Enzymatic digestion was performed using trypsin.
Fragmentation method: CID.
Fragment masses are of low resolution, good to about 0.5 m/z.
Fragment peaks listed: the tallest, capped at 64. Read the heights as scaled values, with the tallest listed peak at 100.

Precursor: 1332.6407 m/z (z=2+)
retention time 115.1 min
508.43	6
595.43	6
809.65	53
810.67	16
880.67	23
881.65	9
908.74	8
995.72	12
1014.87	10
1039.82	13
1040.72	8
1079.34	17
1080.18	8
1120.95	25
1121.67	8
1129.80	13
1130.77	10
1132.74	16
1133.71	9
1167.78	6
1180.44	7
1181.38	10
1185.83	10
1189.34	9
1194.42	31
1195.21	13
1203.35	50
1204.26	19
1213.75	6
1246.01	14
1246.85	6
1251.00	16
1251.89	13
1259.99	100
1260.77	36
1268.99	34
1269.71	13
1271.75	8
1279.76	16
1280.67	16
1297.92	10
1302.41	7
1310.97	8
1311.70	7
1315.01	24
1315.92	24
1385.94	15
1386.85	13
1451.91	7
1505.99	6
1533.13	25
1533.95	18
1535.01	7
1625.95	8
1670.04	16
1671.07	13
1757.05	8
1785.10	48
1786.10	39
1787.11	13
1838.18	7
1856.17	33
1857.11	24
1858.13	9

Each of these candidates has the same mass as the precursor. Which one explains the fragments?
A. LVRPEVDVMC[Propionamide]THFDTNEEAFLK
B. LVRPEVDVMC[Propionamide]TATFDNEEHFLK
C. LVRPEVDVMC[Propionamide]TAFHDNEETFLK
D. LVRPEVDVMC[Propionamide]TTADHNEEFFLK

(C)
Matched b and y ion counts: 13 for A, 15 for B, 24 for C and 13 for D.

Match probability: 90%
Fragment annotation: y4 508.43; y7 880.67; y8 995.72; y9 1132.74; y10 1279.76; y12 1451.91; y13 1625.95; y15 1856.17; b5 595.43; b7 809.65; b8 908.74; b9 1039.82; b10 1213.75; b11 1315.01; b12 1385.94; b14 1670.04; b15 1785.10; b17²⁺ 1014.87; b18²⁺ 1079.34; b19²⁺ 1129.80; b20²⁺ 1203.35; b21²⁺ 1259.99; y15-H2O 1838.18; b11-NH3 1297.92; b20-H2O²⁺ 1194.42; a10 1185.83; b7+i 810.67; y7+i 881.65; b9+i 1040.72; y9+i 1133.71; y10+i 1280.67; b11+i 1315.92; b12+i 1386.85; b14+i 1671.07; b15+i 1786.10; y15+i 1857.11